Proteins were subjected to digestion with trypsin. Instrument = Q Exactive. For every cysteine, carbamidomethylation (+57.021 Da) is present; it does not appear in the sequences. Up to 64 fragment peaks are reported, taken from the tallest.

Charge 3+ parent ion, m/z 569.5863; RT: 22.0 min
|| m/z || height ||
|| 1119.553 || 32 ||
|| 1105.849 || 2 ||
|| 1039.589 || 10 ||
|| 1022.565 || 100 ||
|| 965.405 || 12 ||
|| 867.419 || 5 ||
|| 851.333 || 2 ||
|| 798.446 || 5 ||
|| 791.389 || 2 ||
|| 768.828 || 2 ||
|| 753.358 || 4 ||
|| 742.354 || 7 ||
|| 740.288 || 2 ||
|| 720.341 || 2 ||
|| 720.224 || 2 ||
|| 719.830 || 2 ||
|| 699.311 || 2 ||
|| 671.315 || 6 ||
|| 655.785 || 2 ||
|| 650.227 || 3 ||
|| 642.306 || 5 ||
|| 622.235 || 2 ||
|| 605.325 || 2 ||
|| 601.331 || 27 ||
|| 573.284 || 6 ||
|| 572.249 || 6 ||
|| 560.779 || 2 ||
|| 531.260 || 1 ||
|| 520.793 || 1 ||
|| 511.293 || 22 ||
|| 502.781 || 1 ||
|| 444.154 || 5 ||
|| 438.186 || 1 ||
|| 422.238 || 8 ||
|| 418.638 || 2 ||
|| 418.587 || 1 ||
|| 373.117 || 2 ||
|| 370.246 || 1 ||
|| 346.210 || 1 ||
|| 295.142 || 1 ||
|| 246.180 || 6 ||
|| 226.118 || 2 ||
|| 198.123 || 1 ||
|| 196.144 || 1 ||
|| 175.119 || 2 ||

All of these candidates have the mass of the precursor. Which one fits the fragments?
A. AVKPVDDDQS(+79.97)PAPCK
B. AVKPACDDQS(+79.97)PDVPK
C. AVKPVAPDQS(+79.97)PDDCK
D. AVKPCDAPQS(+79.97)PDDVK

D

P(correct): 99%
Peak assignments: 246.180 [y2]; 573.284 [y5]; 642.306 [y6-98]; 655.785 [y12-98(2+)]; 671.315 [b6]; 719.830 [y13-98(2+)]; 740.288 [y6]; 742.354 [b7]; 768.828 [y13(2+)]; 851.333 [y7-17]; 867.419 [y8-98]; 965.405 [y8]